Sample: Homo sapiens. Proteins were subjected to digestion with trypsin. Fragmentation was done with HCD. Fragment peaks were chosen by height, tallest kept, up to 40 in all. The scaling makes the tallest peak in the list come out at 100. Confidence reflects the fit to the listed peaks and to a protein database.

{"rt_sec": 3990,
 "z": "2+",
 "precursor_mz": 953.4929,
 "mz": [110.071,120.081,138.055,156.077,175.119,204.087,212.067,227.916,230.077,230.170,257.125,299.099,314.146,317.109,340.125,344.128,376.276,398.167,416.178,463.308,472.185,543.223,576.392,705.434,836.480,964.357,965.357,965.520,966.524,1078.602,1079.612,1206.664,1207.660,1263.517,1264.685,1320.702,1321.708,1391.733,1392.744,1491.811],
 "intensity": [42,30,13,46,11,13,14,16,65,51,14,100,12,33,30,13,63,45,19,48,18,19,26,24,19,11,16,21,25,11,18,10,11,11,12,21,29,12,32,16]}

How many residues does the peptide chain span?
Its length is 17 residues.

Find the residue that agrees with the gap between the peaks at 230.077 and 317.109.
The residue matching the gap of 87.032 is serine (S), residue mass 87.032.

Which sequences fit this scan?
NDSVVAGGGAIEMELSK(+229.16) [0.99]

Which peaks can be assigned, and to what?
299.099 -> b3-H2O, 230.077 -> b2, 376.276 -> y1, 230.170 -> cleaved tag, 463.308 -> y2, 398.167 -> b4-H2O, 317.109 -> b3, 1321.708 -> y11 iso1, 576.392 -> y3, 966.524 -> y6 iso1, 705.434 -> y4, 965.520 -> y6, 1320.702 -> y11, 416.178 -> b4, 836.480 -> y5, 212.067 -> b2-H2O, 1391.733 -> y12, 1207.660 -> y9 iso1, 1078.602 -> y7, 1206.664 -> y9